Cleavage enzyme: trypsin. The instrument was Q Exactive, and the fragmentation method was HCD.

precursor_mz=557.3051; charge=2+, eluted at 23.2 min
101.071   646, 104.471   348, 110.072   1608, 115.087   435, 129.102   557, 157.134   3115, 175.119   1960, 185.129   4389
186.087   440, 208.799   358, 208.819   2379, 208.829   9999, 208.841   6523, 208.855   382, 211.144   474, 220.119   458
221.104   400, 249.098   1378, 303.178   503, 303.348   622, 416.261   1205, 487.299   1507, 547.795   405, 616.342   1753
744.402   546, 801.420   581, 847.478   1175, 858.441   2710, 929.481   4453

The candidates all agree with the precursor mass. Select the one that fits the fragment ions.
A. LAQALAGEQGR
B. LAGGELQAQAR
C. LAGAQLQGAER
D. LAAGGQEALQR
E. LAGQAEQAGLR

LAAGGQEALQR (D). Matched b and y ions stand at 4 for A, 3 for B, 4 for C, 10 for D and 5 for E.

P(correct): 99%
Marked peaks:
| m/z | ion |
|---|---|
| 101.071 | Imm-Q |
| 157.134 | a2 |
| 175.119 | y1 |
| 185.129 | b2 |
| 186.087 | internal-GQ |
| 303.178 | y2 |
| 416.261 | y3 |
| 487.299 | y4 |
| 616.342 | y5 |
| 744.402 | y6 |
| 801.420 | y7 |
| 858.441 | y8 |
| 929.481 | y9 |